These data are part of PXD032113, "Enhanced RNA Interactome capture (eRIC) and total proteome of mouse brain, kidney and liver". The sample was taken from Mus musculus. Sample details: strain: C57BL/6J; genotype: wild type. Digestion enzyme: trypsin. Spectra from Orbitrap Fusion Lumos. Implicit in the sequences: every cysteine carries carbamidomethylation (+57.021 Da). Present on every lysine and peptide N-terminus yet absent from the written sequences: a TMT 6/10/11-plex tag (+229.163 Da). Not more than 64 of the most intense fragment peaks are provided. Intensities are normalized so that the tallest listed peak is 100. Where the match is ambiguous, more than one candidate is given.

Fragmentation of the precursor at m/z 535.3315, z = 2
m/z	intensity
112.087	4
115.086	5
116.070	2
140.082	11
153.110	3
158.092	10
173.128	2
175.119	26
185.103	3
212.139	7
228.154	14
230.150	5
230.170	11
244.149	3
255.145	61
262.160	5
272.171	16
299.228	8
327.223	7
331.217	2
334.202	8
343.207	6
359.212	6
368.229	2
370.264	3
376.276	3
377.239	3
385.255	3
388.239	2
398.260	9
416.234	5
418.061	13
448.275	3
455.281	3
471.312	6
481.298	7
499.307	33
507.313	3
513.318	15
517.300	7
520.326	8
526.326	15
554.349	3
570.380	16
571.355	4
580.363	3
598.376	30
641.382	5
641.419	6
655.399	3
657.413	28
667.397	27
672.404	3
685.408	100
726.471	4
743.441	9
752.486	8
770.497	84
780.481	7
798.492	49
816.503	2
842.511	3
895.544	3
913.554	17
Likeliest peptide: LLDNLPR
ID confidence: possible
Close rivals: LLDNIPR (possible)
Mass alone cannot separate the I and L versions.
Observed mass: 1068.648 Da
Peak assignments (top candidate): 112.09 is Imm-R-NH3; 158.09 is y1-NH3; 175.12 is y1; 230.17 is whole tag; 255.15 is y2-NH3; 272.17 is y2; 368.23 is y3-NH3; 385.26 is y3; 526.33 is prec-H2O²⁺; 657.41 is a4; 667.40 is b4-H2O; 685.41 is b4; 770.50 is a5; 780.48 is b5-H2O; 798.49 is b5; 895.54 is b6